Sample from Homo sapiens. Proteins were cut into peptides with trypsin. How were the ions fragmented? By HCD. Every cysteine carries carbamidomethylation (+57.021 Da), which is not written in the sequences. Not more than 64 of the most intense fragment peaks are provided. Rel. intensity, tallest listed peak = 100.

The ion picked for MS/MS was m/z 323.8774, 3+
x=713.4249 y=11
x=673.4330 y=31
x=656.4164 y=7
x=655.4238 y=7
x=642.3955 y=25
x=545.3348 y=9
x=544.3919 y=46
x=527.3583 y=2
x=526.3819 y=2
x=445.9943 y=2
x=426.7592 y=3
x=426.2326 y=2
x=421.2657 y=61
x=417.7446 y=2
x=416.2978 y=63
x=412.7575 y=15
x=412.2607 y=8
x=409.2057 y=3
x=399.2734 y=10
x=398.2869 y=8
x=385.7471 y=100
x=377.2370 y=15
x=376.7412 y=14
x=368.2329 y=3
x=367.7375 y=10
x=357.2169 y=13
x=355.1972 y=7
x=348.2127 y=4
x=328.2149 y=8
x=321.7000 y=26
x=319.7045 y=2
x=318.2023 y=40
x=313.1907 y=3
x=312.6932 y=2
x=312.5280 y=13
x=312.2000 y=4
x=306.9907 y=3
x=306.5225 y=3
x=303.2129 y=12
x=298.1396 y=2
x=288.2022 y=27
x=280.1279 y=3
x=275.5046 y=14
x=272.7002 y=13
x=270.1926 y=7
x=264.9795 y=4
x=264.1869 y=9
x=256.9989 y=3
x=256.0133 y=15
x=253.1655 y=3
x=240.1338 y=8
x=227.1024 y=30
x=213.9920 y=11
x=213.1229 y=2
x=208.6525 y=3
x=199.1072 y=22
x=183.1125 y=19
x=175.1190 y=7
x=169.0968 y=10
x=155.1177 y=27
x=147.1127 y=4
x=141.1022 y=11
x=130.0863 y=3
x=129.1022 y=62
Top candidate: KAPEKLRK (very high)
Formula: C43H80N14O11 | Calculated monoisotopic mass: 968.6131 Da | Error: -2.8 ppm | Bonds covered: 7 of 7 | Organism: Homo sapiens
Assignments: 129.10 -> y1-H2O, 130.09 -> y1-NH3, 141.10 -> internal-AP-CO, 147.11 -> y1, 169.10 -> internal-AP, 183.11 -> b2-NH3, 199.11 -> internal-PE-CO, 208.65 -> y3++, 227.10 -> internal-PE, 264.19 -> y4-NH3++, 270.19 -> internal-LR, 272.70 -> y4++, 280.13 -> internal-APE-H2O, 298.14 -> internal-APE, 303.21 -> y2, 318.20 -> p-NH3+++, 328.21 -> y5-H2O++, 355.20 -> internal-PEK, 376.74 -> y6-H2O++, 377.24 -> y6-NH3++, 385.75 -> y6++, 398.29 -> y3-H2O, 399.27 -> y3-NH3, 409.21 -> b4-NH3, 412.26 -> b7++, 416.30 -> y3, 421.27 -> y7++, 426.23 -> b4, 526.38 -> y4-H2O, 544.39 -> y4, 655.42 -> y5-H2O, 673.43 -> y5